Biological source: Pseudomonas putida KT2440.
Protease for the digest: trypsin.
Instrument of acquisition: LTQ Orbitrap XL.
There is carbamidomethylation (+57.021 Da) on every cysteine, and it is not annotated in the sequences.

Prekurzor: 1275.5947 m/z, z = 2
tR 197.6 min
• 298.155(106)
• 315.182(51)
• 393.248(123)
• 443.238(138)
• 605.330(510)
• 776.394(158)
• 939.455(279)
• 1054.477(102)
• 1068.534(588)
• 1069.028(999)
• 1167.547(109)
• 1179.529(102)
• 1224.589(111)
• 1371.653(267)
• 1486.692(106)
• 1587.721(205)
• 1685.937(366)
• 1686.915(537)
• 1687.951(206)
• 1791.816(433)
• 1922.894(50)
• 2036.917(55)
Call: WKQANMGFTDFGLDYGNPDFVK
Posterior probability: 99%
Modifications: none; Explained intensity: 52%; Bond coverage: 15 of 21; From protein: Acetolactate synthase (PP_1157, Q877U6); Residues: 468-489; Residues the ladder does not order: W1-K2, G7-F8, G16-N17, P18-D19, F20-K22
Explained peaks: 298.155 [b2-NH3] | 315.182 [b2] | 393.248 [y3] | 443.238 [b3] | 605.330 [y5] | 776.394 [y7] | 939.455 [y8] | 1054.477 [y9] | 1167.547 [y10] | 1179.529 [b10] | 1224.589 [y11] | 1371.653 [y12] | 1486.692 [y13] | 1587.721 [y14] | 1791.816 [y16] | 1922.894 [y17] | 2036.917 [y18]